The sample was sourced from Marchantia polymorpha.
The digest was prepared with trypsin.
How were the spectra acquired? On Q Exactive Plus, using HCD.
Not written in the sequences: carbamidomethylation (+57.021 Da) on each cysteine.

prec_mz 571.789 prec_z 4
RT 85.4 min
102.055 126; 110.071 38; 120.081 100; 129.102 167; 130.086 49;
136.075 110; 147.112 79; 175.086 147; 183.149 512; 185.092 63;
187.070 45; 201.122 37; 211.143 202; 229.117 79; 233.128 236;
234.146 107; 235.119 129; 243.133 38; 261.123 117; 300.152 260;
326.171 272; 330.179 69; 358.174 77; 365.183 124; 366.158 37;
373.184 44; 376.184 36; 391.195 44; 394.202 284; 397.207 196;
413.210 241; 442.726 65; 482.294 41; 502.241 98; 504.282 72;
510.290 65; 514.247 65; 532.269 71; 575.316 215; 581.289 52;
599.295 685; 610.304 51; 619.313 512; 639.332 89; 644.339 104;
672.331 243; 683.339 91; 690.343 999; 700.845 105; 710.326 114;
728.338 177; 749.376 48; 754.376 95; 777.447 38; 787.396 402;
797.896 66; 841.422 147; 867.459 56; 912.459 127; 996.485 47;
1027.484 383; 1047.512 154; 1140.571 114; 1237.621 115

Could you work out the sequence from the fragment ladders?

Converting the precursor at m/z 571.789 (4+) to neutral mass gives 2283.127 Da.

Reading from the C-terminal end, the y series starts at water plus a proton (19.018):
y1 147.112: +128.094 = K
y2 234.146: +87.034 = S
y3 365.183: +131.037 = M
y4 502.241: +137.058 = H
y5 599.295: +97.054 = P
y6 728.338: +129.043 = E
y7 841.422: +113.084 = L/I
y8 912.459: +71.037 = A
y9 1027.484: +115.025 = D
y10 1140.571: +113.087 = L/I
y11 1237.621: +97.050 = P
Delta mass, final y ion to intact peptide (MH+): 1046.51 = a stretch of undetermined residues

b ions in order from the N-terminus, measured from a proton (1.007):
b ion 391.195: +390.188 = a stretch of undetermined residues
b ion 504.282: +113.087 = L/I
b ion 575.316: +71.034 = A
b ion 690.343: +115.027 = D
b ion 787.396: +97.053 = P
b ion 1047.512: +260.116 = a gap consistent with L/I + M(+15.99), or P + Y

Together the steps give <390.188>LADP<260.116>PLDALEPHMSK, with each open stretch written as its mass. L is written for L/I.

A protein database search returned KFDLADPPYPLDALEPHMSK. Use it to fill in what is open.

390.188: KFD, 390.190 by calculation
260.116: PY, 260.116 by calculation
The whole peptide comes to 2283.125 Da, against 2283.127 measured.

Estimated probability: 99%
Matched peaks:
mz,ion
102.055,E immonium
110.071,H immonium
120.081,F immonium
129.102,y1-H2O
130.086,y1-NH3
136.075,Y immonium
147.112,y1
183.149,int(PL-CO)
187.070,int(AD)
201.122,int(DL-CO)
211.143,int(PL)
229.117,int(DL)
233.128,int(PY-CO)
234.146,y2
235.119,int(PH)
243.133,int(LE)
261.123,int(PY)
300.152,y5++
326.171,int(PLD)
358.174,int(PPY)
365.183,y3
366.158,int(PHM)
373.184,b3-H2O
376.184,int(FDL)
391.195,b3
394.202,b7++
397.207,int(LADP)
413.210,y11+++
442.726,b8++
502.241,y4
504.282,b4
510.290,int(PLDAL)
514.247,y9++
532.269,y14+++
575.316,b5
581.289,y5-H2O
599.295,y5
610.304,y11-H2O++
619.313,y11++
639.332,int(PLDALE)
672.331,b6-H2O
683.339,int(PPYPLD)
690.343,b6
700.845,y12++
710.326,y6-H2O
728.338,y6
749.376,y13++
787.396,b7
797.896,y14++
841.422,y7
912.459,y8
1027.484,y9
1047.512,b9
1140.571,y10
1237.621,y11